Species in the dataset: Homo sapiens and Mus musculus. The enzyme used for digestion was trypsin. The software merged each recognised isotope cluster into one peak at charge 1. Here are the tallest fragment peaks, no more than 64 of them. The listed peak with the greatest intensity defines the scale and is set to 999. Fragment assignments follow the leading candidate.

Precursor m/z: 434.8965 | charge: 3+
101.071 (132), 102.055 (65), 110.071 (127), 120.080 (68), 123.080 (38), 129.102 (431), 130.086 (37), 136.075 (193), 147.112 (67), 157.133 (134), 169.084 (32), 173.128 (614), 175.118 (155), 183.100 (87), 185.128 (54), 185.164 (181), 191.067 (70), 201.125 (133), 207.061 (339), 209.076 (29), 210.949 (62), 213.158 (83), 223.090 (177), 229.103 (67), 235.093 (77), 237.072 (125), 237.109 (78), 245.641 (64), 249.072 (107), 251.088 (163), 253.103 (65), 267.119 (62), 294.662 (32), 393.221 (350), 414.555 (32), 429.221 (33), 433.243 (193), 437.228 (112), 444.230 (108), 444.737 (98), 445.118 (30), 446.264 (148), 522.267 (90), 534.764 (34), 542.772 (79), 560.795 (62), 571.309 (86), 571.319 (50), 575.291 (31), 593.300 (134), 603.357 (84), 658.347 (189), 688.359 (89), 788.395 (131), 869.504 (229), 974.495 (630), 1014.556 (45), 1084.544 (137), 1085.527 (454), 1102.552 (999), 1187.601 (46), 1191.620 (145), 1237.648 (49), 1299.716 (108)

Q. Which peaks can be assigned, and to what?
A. y1+ +R (175.118); y5++ (294.662); y7+ +AE (788.395); y8++ +V (444.230); y9+ +S (974.495); y10+ +Q (1102.552); b2+ +SL (201.125); y10-H2O+ (1084.544); y10-NH3+ (1085.527); y10-H2O++ (542.772); a2+ (173.128); precursor-NH3+++ (429.221); imm. Q (101.071); imm. E (102.055)

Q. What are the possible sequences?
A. SLQSVAEERAGR
Probability: 99%

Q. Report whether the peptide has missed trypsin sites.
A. The number of missed sites is 1: after R9.

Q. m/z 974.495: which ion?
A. m/z 974.495 is due to y9+, that is, the last 9 residues (SVAEERAGR), charge 1+.

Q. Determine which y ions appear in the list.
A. y1, y5, y7, y8, y9 and y10.